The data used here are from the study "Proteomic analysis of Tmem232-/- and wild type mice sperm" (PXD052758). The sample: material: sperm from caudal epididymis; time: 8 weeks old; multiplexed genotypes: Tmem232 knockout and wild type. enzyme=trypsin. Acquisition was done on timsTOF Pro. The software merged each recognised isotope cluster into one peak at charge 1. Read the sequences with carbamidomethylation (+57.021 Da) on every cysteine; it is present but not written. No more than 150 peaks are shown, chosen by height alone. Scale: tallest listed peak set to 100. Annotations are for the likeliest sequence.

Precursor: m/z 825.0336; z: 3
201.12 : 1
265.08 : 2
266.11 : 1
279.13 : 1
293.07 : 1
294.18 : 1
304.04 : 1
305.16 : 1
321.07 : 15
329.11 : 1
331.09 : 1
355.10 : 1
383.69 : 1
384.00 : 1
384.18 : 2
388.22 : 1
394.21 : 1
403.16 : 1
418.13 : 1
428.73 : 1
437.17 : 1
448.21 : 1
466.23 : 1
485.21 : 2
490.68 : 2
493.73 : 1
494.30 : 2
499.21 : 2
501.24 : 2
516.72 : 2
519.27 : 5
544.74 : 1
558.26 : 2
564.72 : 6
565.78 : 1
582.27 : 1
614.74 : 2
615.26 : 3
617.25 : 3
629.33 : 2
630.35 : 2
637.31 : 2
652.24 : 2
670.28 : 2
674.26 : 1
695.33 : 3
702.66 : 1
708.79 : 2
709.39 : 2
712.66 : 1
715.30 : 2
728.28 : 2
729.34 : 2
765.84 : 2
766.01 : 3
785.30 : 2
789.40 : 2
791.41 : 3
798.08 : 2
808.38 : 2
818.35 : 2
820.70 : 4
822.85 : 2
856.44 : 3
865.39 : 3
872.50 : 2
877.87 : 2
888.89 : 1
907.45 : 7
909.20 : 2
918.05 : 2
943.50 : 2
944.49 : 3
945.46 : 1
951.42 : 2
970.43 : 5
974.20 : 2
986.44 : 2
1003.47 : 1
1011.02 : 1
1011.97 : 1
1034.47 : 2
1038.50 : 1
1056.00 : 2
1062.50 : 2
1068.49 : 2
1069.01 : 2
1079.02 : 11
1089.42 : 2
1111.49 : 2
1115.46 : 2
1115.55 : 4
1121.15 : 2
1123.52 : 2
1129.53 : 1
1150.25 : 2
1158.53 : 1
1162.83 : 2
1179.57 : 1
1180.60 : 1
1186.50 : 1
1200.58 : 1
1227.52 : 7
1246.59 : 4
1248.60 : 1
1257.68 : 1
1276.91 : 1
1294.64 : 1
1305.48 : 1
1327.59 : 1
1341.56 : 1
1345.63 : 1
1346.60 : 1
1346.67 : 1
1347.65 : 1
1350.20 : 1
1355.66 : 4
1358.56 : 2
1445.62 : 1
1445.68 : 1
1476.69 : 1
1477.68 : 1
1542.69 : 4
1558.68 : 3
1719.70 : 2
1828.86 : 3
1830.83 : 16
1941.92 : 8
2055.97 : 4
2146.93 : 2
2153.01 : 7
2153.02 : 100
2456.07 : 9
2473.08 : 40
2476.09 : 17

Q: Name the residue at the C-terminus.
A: Lysine (K)

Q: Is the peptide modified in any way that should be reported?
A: No, none.

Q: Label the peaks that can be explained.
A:
y2	294.18
y4	494.30
y6	709.39
y7	856.44
y7^2+	428.73
y8	943.50
y10	1115.55
y10^2+	558.26
y11	1246.59
y12	1345.63
y13	1476.69
y17	1828.86
y18	1941.92
y19	2055.97
y20	2153.02
b2	321.07
b9^2+	499.21
b10^2+	564.72
b11	1227.52
b12	1358.56
y20-17^2+	1068.49
b6-18	728.28
b7-18	785.30
b9-17^2+	490.68
a2	293.07
precursor	2473.08
internal SL	201.12
y13 13C	1477.68

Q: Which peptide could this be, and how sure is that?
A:
* CCPNLTGGHMVMGDSFNTSLFK (confidence 99%)

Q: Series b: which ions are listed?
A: b2, b9, b10, b11 and b12.